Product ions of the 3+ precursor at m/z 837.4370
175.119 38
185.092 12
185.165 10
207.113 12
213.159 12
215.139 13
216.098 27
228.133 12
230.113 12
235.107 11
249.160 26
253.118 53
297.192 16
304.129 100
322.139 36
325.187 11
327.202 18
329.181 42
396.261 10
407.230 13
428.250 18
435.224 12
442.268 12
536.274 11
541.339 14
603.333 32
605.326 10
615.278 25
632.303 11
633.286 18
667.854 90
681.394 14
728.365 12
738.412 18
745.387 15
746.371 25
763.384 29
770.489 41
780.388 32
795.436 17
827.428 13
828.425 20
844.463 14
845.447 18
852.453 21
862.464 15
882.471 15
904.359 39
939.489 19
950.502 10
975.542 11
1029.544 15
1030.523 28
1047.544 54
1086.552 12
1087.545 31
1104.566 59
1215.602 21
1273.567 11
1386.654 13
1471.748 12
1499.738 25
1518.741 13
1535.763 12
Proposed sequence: GTYITNLVLTTTQGPGIKVDANSF
Posterior probability: 90%
Modifications: none
Molecular formula: C112H180N28O37
Explained intensity: 59%
Backbone bonds with an ion: 10 of 23
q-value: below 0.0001
Protein's organism: Streptococcus mutans
Order not shown by the fragments: G1-Y3, N6-V8, T10-Q13, G16-I17, K18-N22, S23-F24
Annotated peaks: 253.118 [y2], 780.388 [y7], 950.502 [y9], 1047.544 [y10], 1104.566 [y11], 1535.763 [y15], 322.139 [b3], 435.224 [b4], 536.274 [b5], 862.464 [b8], 975.542 [b9], 235.107 [y2-H2O], 1029.544 [y10-H2O], 1030.523 [y10-NH3], 1086.552 [y11-H2O], 1087.545 [y11-NH3], 1215.602 [y12-NH3], 1518.741 [y15-NH3], 304.129 [b3-H2O], 632.303 [b6-H2O], 633.286 [b6-NH3], 745.387 [b7-H2O], 746.371 [b7-NH3], 844.463 [b8-H2O], 845.447 [b8-NH3], 407.230 [a4], 185.165 [internal LV-CO], 213.159 [internal LV], 215.139 [internal IT], 216.098 [internal TN], 228.133 [internal NL], 230.113 [internal TQ], 325.187 [internal GPGI], 327.202 [internal NLV], 329.181 [internal ITN], 396.261 [internal PGIK], 428.250 [internal TNLV], 442.268 [internal ITNL]

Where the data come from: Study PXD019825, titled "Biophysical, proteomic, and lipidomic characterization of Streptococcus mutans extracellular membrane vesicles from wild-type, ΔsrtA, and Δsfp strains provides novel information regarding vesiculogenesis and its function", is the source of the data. Organism of origin: Streptococcus mutans serotype C. Recorded for this sample: material: cytoplasmic membrane; medium: Terleckyj defined medium; genotype: srtA deletion. Proteins were cut into peptides with trypsin. MS used: Q Exactive HF.